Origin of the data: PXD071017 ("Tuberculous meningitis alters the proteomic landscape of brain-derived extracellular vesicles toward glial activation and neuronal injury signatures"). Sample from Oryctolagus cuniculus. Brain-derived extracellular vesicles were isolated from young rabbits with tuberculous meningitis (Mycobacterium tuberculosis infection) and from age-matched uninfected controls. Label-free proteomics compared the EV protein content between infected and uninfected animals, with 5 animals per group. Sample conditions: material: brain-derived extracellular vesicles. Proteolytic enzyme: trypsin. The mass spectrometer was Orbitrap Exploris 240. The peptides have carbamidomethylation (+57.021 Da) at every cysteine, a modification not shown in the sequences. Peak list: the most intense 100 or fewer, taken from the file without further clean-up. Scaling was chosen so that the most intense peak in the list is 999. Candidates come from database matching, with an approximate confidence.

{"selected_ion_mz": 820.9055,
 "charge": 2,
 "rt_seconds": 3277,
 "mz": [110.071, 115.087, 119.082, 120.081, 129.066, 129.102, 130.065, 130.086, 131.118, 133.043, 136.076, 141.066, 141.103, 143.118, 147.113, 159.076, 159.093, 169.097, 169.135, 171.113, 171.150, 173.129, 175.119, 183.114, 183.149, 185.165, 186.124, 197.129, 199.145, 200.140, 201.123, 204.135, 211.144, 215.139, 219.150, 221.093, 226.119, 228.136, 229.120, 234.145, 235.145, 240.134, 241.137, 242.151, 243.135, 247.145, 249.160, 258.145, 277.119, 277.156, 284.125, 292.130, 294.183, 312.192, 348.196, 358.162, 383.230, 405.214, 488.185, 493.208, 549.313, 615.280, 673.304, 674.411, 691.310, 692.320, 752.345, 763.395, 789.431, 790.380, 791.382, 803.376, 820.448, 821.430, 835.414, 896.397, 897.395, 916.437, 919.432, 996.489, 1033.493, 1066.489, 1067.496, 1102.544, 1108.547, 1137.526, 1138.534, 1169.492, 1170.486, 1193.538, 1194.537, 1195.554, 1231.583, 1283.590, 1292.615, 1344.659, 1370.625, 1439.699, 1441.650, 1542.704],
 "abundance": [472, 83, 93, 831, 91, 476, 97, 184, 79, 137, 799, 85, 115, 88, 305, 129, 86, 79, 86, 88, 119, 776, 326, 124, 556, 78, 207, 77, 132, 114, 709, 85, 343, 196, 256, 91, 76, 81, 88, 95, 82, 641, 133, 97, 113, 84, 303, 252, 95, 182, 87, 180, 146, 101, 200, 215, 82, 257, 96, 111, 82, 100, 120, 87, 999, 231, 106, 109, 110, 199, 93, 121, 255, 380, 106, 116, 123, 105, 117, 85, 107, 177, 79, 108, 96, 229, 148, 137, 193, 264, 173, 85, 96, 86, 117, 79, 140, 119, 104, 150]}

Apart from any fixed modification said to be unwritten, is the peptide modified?
No, none to report.

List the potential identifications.
LYQVAFEVPTCEGK
ID confidence: almost certain

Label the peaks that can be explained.
ion	m/z
y6	691.310
imm F	120.081
imm Y	136.076
y1-H2O	129.102
y1	147.113
a2	249.160
b3	405.214
y10	1137.526
y2-H2O	186.124
y7	790.380
y1-NH3	130.086
b2	277.156
y9	1066.489
y10 13C	1138.534
imm C(cam)	133.043
y6-H2O	673.304
y8	919.432
y4	493.208
int PTCE	488.185
y7 13C	791.382
y2	204.135
y9 13C	1067.496

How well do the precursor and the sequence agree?
We calculate m/z 820.9031, so the error is +3.0 ppm.

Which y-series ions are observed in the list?
y1, y2, y4, y6, y7, y8, y9 and y10.